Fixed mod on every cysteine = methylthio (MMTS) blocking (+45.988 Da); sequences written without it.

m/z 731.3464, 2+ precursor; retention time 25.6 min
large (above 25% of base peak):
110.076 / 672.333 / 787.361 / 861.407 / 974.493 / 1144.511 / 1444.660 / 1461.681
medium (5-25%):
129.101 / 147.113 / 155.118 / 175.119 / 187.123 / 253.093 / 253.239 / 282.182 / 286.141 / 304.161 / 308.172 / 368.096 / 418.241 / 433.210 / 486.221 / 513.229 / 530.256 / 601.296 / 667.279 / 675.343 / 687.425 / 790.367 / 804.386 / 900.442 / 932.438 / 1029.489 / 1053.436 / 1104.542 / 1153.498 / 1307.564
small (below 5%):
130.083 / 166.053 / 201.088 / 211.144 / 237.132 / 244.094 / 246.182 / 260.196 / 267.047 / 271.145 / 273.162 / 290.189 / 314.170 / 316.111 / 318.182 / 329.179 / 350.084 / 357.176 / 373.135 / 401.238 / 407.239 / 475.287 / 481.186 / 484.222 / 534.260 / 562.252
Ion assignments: y1 +R 175.119, y2 +E 304.161, y4 +PE 530.256, y5 +A 601.296, y6 +A 672.333, y7 +D 787.361, y8 +I 900.442, y10 +DE 1144.511, y11 +Y 1307.564, b1 +(+26.02)-K 155.118, b2 +Y 318.182, b3 +D 433.210, b4 +E 562.252, b5 +I 675.343, b6 +D 790.367, b7 +A 861.407, b8 +A 932.438, b9 +P 1029.489, y4-NH3 513.229, a2 290.189, a4 534.260, prec 1461.681
Leading candidate: (+26.02)-KYDEIDAAPEER (prob. 0.90)
Mass error: -0.1 ppm; Explained intensity: 54%; Cleavages seen: 11 of 11; Neutral mass: 1460.678 Da

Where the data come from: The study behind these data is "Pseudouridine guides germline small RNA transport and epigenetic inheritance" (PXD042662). Organism of origin: Arabidopsis thaliana. Conditions of this sample: extract: anti-GFP immunoprecipitation. Digestion protease: trypsin. The mass spectrometer was Orbitrap Exploris 480.